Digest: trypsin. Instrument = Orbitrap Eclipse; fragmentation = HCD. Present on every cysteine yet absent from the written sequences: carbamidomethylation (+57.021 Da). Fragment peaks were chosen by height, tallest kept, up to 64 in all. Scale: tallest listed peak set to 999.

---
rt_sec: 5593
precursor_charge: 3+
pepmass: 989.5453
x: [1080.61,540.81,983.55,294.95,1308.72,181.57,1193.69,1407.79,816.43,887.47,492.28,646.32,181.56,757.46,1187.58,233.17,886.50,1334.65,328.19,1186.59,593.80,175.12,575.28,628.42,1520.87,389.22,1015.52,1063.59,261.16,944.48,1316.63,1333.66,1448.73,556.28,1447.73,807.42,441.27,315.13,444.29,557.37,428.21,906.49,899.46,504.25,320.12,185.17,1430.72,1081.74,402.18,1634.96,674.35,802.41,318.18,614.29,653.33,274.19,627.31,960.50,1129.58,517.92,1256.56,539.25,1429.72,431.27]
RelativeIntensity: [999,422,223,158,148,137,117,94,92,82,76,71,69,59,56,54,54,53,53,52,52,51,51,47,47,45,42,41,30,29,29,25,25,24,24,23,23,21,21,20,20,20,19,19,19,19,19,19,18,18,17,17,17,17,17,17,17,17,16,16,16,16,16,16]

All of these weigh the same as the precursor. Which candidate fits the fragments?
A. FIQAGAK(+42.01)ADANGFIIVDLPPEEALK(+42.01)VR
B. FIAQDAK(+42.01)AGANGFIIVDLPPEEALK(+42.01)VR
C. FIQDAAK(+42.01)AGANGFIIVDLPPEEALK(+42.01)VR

FIQDAAK(+42.01)AGANGFIIVDLPPEEALK(+42.01)VR, labeled C.

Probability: 90%
Assignments:
1080.61 y9
540.81 y9++
983.55 y8
1308.72 y11
1193.69 y10
1407.79 y12
816.43 b7
887.47 b8
492.28 y8++
646.32 b6
757.46 y6
233.17 a2
886.50 y7
328.19 internal-IVD
1186.59 b12
593.80 b12++
175.12 y1
575.28 b5
628.42 y5
1520.87 y13
389.22 b3
1015.52 b10
1063.59 y9-NH3
261.16 b2
944.48 b9
1316.63 b13-NH3
1333.66 b13
441.27 internal-IIVD
315.13 internal-QDA
444.29 y3
557.37 y4
428.21 internal-IQDA
504.25 b4
1430.72 b14-NH3 13C
318.18 internal-GFI
274.19 y2
1129.58 b11
1429.72 b14-NH3
431.27 internal-GFII